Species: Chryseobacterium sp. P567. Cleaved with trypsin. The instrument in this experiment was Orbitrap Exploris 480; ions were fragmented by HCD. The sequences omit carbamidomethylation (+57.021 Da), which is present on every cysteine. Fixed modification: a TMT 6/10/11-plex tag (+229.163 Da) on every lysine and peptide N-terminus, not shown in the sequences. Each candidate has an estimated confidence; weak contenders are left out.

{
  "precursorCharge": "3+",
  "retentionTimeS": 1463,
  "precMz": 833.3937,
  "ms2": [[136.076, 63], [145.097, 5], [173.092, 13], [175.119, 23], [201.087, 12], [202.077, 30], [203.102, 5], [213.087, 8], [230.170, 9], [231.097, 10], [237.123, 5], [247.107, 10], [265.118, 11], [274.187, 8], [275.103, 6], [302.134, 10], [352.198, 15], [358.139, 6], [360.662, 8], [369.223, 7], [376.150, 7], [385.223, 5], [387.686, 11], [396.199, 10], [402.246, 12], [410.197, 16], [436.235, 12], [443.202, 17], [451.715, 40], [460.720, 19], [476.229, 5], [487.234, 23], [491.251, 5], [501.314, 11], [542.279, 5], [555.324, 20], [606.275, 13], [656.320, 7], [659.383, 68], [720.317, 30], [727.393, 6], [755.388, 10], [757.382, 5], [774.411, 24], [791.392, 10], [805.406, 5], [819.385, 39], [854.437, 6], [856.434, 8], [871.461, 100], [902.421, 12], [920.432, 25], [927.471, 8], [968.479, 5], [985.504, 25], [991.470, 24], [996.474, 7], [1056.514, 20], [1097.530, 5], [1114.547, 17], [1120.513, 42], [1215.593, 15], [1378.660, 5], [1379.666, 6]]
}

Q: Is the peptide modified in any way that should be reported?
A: Yes. Mods: oxidation on M2.

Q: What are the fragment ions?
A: 136.076 [Imm-Y]; 145.097 [internal TA-CO]; 173.092 [internal TA]; 175.119 [y1]; 201.087 [internal AE]; 203.102 [internal TE-CO]; 213.087 [internal PD]; 230.170 [intact tag]; 231.097 [internal TE]; 237.123 [internal YT-CO]; 247.107 [internal YT-H2O]; 265.118 [internal YT]; 274.187 [y2]; 302.134 [internal TAE]; 385.223 [y3-NH3]; 402.246 [y3]; 436.235 [y8^2+]; 491.251 [b2]; 501.314 [y4]; 542.279 [b3-CH4SO]; 606.275 [b3]; 656.320 [b4-CH4SO]; 659.383 [y6]; 720.317 [b4]; 755.388 [b5-CH4SO]; 757.382 [y7-NH3]; 774.411 [y7]; 791.392 [a5]; 819.385 [b5]; 854.437 [y8-NH3]; 856.434 [b6-CH4SO]; 871.461 [y8]; 902.421 [b6-H2O]; 920.432 [b6]; 927.471 [b7-CH4SO]; 968.479 [y9-NH3]; 985.504 [y9]; 991.470 [b7]; 1056.514 [b8-CH4SO]; 1097.530 [y10-NH3]; 1114.547 [y10]; 1120.513 [b8]; 1215.593 [y11]; 1378.660 [y12]; 1379.666 [y12 isotope]

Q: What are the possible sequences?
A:
1. NM(ox)DNVTAEYTENPDGTVQVR - 99%

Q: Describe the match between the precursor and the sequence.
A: The calculated m/z equals 833.3937; accordingly, the error equals 0.0 ppm.

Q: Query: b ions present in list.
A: b2, b3, b4, b5, b6, b7 and b8.

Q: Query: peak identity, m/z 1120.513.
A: At m/z 1120.513: b8, corresponding to the first 8 residues (NMDNVTAE), charge 1+.

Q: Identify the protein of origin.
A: Outer membrane lipoprotein Blc (EU348_16600, A0A411DQS0, Chryseobacterium indologenes), residues 60 to 79.